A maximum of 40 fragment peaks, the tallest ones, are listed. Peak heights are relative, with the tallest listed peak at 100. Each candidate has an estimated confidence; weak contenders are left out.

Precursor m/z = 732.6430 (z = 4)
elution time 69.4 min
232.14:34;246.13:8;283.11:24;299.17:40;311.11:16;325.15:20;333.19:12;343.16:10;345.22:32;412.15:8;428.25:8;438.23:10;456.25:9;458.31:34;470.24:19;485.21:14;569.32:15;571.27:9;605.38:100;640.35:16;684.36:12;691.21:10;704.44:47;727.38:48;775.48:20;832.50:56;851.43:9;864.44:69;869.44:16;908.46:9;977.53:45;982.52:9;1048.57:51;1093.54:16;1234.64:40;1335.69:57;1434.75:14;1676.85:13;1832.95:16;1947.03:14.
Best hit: GQILDPGSTILGVNQVTWALHSAVHSAR (confidence 0.99)
Modified residues: none | Molecular formula: C129H207N39O39 | Error: +0.5 ppm | Matched intensity: 51% | Backbone bonds with an ion: 16 of 27 | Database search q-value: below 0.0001 | Measured neutral mass: 2926.543 Da | Order not shown by the fragments: G1-I3, L4-T9, G12-V13, N14-Q15, S26-R28
Assigned peaks: 333.19 is y3, 470.24 is y4, 569.32 is y5, 640.35 is y6, 727.38 is y7, 864.44 is y8, 977.53 is y9, 1048.57 is y10, 1234.64 is y11, 1335.69 is y12, 1434.75 is y13, 1676.85 is y15, 1832.95 is y17, 299.17 is b3, 869.44 is b9, 982.52 is b10, 908.46 is y17-NH3++, 851.43 is b9-H2O, 343.16 is internal PGST, 456.25 is internal PGSTI

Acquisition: Source organism: Schistosoma mansoni. Recorded for this sample: material: esophageal fragment; time: adult, 45 days after mouse infection. Digestion enzyme: trypsin.